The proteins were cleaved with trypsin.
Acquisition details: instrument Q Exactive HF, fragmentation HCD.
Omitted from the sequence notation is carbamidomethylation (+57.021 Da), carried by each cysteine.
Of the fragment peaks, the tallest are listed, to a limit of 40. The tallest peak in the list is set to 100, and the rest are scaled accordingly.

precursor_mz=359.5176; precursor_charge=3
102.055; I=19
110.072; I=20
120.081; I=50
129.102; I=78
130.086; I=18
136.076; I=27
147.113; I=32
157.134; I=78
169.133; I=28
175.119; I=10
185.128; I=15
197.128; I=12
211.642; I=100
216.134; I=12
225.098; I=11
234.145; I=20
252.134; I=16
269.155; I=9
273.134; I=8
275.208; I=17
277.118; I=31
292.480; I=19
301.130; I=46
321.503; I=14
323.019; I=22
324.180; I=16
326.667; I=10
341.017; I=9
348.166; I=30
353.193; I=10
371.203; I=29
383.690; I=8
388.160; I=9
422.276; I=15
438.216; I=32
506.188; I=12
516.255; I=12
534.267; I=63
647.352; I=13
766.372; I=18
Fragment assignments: y1 +K (147.11) | y2 +K (275.21) | y3 +F (422.28) | y3²⁺ (211.64) | y4²⁺ +D (269.16) | y5²⁺ +D (326.67) | y6 +N (766.37) | y6²⁺ (383.69) | y8³⁺ +PV (321.50) | y1-H2O (129.10) | y1-NH3 (130.09) | F immonium (120.08)
Call: NPVNDDFKK 0.99
Modified residues: none
Chemical formula: C47H73N13O16
Calculated monoisotopic mass: 1075.5298 Da
Explained intensity: 37%
Bonds covered: 7 of 8